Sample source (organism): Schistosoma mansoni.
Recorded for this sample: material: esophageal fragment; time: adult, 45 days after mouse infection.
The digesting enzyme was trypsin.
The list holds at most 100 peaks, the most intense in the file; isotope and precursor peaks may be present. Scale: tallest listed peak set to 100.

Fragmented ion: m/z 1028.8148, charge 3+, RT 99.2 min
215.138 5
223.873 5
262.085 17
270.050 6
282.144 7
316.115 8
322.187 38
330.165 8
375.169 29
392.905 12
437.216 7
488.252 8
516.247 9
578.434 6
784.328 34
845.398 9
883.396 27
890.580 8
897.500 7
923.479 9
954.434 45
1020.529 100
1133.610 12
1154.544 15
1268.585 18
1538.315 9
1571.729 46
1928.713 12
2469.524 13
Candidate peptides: {"M[Oxidation]NLIDLEDDTIDAEVLNSLAVTMDDFR": "high"}
PTMs: oxidation on M1; Elemental formula: C130H210N32O50S2; Monoisotopic mass: 3083.4315 Da; Mass error: -2.9 ppm; Backbone bonds with an ion: 10 of 26; Neutral mass: 3083.423 Da
Peak assignments: 215.138 [TI internal], 262.085 [b2], 316.115 [DAE internal], 322.187 [y2], 330.165 [DTI internal], 375.169 [b3], 437.216 [y3], 488.252 [b4], 784.328 [y6], 883.396 [y7], 954.434 [y8], 1154.544 [y10], 1268.585 [y11]